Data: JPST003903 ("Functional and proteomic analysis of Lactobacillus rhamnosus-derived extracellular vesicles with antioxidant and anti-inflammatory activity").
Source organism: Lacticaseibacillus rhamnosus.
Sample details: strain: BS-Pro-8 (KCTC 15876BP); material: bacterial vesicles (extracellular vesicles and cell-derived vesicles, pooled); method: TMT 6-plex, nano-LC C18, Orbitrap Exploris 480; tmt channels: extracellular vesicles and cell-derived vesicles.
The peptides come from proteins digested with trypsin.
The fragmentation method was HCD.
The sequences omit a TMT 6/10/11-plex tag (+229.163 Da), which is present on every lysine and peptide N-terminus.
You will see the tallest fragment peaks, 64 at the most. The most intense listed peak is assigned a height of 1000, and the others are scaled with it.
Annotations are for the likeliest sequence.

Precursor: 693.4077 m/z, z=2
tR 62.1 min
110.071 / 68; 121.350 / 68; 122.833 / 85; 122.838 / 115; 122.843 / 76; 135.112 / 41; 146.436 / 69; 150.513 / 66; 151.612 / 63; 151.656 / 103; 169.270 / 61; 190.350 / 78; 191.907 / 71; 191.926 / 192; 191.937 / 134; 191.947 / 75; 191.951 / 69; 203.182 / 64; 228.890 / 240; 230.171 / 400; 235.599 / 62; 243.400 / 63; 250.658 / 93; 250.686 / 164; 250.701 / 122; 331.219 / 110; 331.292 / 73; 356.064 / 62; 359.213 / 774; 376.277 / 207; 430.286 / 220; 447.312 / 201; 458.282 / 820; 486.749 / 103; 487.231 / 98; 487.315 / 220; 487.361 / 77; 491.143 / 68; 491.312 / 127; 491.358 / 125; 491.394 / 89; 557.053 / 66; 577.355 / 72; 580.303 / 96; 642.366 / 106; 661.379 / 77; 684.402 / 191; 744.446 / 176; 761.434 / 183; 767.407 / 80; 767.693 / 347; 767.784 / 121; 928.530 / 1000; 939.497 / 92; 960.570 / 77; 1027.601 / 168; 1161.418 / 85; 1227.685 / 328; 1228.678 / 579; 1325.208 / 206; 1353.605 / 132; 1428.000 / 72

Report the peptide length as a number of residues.
The peptide is 9 residues long.

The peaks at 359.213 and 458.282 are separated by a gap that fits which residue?
The spacing of 99.069 matches valine (V), whose residue mass is 99.068.

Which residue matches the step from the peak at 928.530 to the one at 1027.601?
The difference is 99.071, which corresponds to valine (V), residue mass 99.068.

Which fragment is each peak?
y1 +K at 376.277, y2 +A at 447.312, y5 +PAE at 744.446, y7 +PS at 928.530, y8 +V at 1027.601, b1 +E at 359.213, b2 +V at 458.282, b4 +PS at 642.366, b7 +PAE at 939.497, a1 at 331.219, a2 at 430.286, precursor-H2O 2+ at 684.402, intact tag at 230.171

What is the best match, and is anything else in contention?
EVPSPAEAK
Posterior probability: 0.98

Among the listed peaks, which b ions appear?
b1, b2, b4 and b7.

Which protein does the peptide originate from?
Proline--tRNA ligase (proS, A0AB74ICK4), residues 13 to 21.

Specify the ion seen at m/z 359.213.
It is b1 at m/z 359.213: the first residue (E), charge 1+.